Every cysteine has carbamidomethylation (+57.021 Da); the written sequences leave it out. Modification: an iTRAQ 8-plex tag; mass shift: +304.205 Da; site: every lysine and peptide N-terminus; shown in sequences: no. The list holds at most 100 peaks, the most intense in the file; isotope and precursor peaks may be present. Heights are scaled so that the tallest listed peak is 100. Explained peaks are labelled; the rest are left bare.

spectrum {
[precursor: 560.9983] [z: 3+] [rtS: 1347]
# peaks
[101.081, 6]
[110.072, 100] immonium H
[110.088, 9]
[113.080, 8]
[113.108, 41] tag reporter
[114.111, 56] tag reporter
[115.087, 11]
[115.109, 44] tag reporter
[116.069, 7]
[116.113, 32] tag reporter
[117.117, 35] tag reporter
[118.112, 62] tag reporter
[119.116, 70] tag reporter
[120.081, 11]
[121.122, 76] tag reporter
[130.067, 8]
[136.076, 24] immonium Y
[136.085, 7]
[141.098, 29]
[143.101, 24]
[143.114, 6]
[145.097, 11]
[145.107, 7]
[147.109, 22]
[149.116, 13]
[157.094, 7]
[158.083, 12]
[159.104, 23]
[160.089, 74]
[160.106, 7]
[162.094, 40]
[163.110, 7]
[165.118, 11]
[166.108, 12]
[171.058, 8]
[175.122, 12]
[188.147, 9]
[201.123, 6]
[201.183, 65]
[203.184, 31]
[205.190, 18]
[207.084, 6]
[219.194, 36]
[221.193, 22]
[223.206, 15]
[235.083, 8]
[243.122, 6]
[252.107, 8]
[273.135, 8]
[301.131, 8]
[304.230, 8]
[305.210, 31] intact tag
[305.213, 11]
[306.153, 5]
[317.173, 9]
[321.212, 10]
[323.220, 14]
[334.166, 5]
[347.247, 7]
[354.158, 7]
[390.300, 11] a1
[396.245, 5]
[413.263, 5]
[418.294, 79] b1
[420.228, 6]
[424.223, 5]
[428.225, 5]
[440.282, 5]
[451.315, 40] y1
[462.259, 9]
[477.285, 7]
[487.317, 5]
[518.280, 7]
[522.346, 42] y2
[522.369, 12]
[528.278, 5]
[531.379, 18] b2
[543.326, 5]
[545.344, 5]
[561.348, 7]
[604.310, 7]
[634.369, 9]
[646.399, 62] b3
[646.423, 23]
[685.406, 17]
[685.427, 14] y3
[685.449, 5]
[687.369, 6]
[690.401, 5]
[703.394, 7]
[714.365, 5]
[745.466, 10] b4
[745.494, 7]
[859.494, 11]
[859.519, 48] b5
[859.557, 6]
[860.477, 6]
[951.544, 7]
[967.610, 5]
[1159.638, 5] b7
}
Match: LIDVNHYAK, probability 0.99
Molecular formula: C63[13C]14H125N19[15N]2O20 | Error: -5.3 ppm | Intensity explained: 49% | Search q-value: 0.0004 | From protein: Spectrin alpha chain, non-erythrocytic 1 (Sptan1, P16546) | Residues: 638-646 | Organism: Mus musculus | Precursor neutral mass: 1679.973 Da | Residues the ladder does not order: none

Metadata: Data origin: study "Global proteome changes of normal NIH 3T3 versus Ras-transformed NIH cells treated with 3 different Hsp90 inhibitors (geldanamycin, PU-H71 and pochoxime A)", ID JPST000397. Material from Mus musculus was analysed. The sample: material: cultured fibroblast cells; time: 24 h treatment; medium: DMEM with 10% fetal bovine serum; mixed in run: normal NIH-3T3 and Ras-transformed NIH-3T3 cells treated with vehicle (DMSO), geldanamycin, PU-H71 or pochoxime A. Digestion protease: trypsin. For these measurements the instrument was TripleTOF 5600.